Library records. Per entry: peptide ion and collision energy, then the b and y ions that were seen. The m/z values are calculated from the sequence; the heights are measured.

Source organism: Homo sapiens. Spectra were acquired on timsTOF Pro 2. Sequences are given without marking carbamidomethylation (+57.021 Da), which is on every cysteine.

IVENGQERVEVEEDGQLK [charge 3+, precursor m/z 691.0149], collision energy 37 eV
260.197 | 781 y2; 342.202 | 999 b3; 445.277 | 930 y4; 691.849 | 979 b12^2; 715.860 | 663 y12^2; 756.370 | 732 b13^2; 779.889 | 851 y13^2; 808.400 | 633 y14^2
818.389 | 613 y7; 865.421 | 801 y15^2; 906.424 | 247 b16^2; 929.943 | 811 y16^2; 979.477 | 702 y17^2

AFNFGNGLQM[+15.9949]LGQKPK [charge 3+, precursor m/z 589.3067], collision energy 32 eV
244.166 | 544 y2; 333.156 | 517 b3; 372.261 | 306 y3; 557.341 | 333 y5; 558.316 | 659 y10^2; 643.848 | 951 y12^2; 670.425 | 122 y6; 717.382 | 646 y13^2
774.404 | 999 y14^2; 817.460 | 496 y7; 847.938 | 707 y15^2; 945.519 | 136 y8; 949.453 | 469 b9; 1058.603 | 415 y9; 1115.624 | 367 y10; 1286.688 | 380 y12

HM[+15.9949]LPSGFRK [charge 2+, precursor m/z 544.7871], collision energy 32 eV
285.102 | 245 b2; 398.186 | 377 b3; 594.336 | 224 y5; 691.389 | 545 y6; 804.473 | 999 y7; 951.508 | 352 y8

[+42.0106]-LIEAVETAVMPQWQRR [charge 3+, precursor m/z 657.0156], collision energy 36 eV
435.738 | 999 y6^2; 550.793 | 463 y8^2; 568.334 | 598 b5; 850.930 | 384 y14^2; 869.461 | 463 b8; 870.469 | 310 y6; 1001.510 | 705 y7; 1099.570 | 271 b10
1100.578 | 305 y8

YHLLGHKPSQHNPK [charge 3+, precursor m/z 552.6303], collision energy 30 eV
301.130 | 335 b2; 404.209 | 693 y7^2; 527.298 | 270 b4; 621.839 | 795 y11^2; 678.381 | 999 y12^2; 807.411 | 270 y7

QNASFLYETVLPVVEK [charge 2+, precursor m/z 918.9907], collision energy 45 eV
314.146 | 806 b3; 375.224 | 108 y3; 401.178 | 795 b4; 548.246 | 999 b5; 571.345 | 795 y5; 661.330 | 229 b6; 684.429 | 879 y6; 783.497 | 927 y7
824.394 | 518 b7; 884.545 | 927 y8; 953.436 | 698 b8; 1013.588 | 891 y9; 1054.484 | 602 b9; 1153.552 | 253 b10; 1176.651 | 433 y10; 1289.735 | 253 y11
1436.804 | 409 y12; 1594.873 | 722 y14

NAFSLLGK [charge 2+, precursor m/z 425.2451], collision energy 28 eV
204.134 | 238 y2; 317.218 | 466 y3; 333.156 | 402 b3; 430.302 | 999 y4; 517.334 | 388 y5; 646.356 | 257 b6; 664.403 | 514 y6; 735.440 | 417 y7

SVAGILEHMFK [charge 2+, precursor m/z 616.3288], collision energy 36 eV
258.145 | 466 b3; 294.181 | 830 y2; 315.166 | 999 b4; 425.222 | 821 y3; 562.281 | 500 y4; 691.323 | 610 y5; 804.407 | 593 y6; 807.436 | 525 b8
917.491 | 525 y7; 938.476 | 491 b9; 974.513 | 525 y8; 1045.550 | 796 y9

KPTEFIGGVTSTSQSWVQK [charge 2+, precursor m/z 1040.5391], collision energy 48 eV
560.319 | 975 y4; 603.314 | 734 b5; 647.351 | 746 y5; 716.398 | 397 b6; 773.419 | 662 b7; 929.509 | 999 b9; 1151.569 | 241 y10; 1218.636 | 361 b12
1250.638 | 951 y11

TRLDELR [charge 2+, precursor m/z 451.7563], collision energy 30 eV
288.203 | 622 y2; 417.246 | 440 y3; 486.267 | 961 b4; 532.273 | 999 y4; 615.310 | 446 b5; 645.357 | 352 y5; 728.394 | 459 b6

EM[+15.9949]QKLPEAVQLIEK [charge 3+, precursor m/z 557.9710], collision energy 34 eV
276.155 | 412 y2; 323.665 | 951 b5^2; 389.239 | 777 y3; 405.144 | 396 b3; 436.713 | 658 b7^2; 472.231 | 872 b8^2; 502.324 | 919 y4; 513.795 | 571 y9^2
533.239 | 460 b4; 630.382 | 936 y5; 634.385 | 587 y11^2; 646.323 | 412 b5; 729.451 | 999 y6; 800.488 | 71 y7; 929.530 | 436 y8; 943.455 | 555 b8
1026.583 | 254 y9; 1042.524 | 357 b9

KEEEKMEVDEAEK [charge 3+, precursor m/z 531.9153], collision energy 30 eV
276.155 | 87 y2; 347.193 | 598 y3; 452.708 | 999 b7^2; 476.235 | 732 y4; 516.230 | 79 b4; 539.758 | 983 y9^2; 559.755 | 850 b9^2; 591.262 | 425 y5
624.277 | 826 b10^2; 644.325 | 488 b5; 668.800 | 417 y11^2; 690.330 | 779 y6; 733.322 | 928 y12^2; 775.365 | 503 b6; 819.373 | 936 y7; 904.408 | 496 b7
950.414 | 425 y8; 1078.509 | 440 y9; 1207.551 | 637 y10

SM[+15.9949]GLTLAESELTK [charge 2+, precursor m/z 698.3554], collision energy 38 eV
235.075 | 463 b2; 248.160 | 496 y2; 292.096 | 510 b3; 405.180 | 711 b4; 490.287 | 603 y4; 506.228 | 335 b5; 577.319 | 845 y5; 619.312 | 362 b6
690.349 | 349 b7; 706.362 | 449 y6; 777.399 | 382 y7; 819.392 | 469 b8; 890.483 | 469 y8; 906.424 | 490 b9; 991.531 | 537 y9; 1035.466 | 302 b10
1104.615 | 999 y10; 1148.550 | 382 b11; 1161.636 | 751 y11